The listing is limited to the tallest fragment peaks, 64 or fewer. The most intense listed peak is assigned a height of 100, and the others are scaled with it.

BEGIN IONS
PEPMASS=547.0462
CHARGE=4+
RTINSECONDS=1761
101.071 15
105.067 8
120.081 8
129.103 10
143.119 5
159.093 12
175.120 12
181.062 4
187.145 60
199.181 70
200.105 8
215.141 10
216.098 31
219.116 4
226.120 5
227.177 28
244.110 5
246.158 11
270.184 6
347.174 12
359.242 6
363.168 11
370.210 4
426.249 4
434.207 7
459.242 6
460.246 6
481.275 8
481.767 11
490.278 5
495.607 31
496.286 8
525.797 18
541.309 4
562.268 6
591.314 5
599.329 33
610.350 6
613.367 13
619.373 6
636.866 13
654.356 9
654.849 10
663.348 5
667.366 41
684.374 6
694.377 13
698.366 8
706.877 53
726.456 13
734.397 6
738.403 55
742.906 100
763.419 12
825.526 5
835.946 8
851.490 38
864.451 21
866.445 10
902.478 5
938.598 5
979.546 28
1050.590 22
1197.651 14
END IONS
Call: TIGSVGWPDLTRPGEPPHLR
P(correct): 90%
PTMs: none
Theoretical neutral mass: 2184.1440 Da
Mass error: +5.4 ppm
Matched intensity: 29%
Cleavages seen: 8 of 19
Protein: Acetoacetate decarboxylase (C3Y92_16395, A0A4P6HNS8)
Position in protein: 184-203
Order taken from the database: T1-I2, G3-V5, L10-E15, P16-L19
Fragment ions:
y13++ 742.906
a2 187.145
y13+++ 495.607
y15++ 864.451
y11++ 636.866
y12++ 694.377
W immonium 159.093
y1 175.120
b2 215.141
y14++ 835.946
y13-NH3++ 734.397
y5 619.373
Further peaks fit a co-eluting peptide: GVLVIPNAALK (2+, m/z 547.85): b3 270.184, y6 613.367, y7 726.456, y8 825.526

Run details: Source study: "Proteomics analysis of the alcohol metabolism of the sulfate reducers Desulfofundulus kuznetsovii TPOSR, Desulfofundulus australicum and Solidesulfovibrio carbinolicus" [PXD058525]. Proteolysis was carried out with trypsin. How were the spectra acquired? On Orbitrap Exploris 480, using HCD.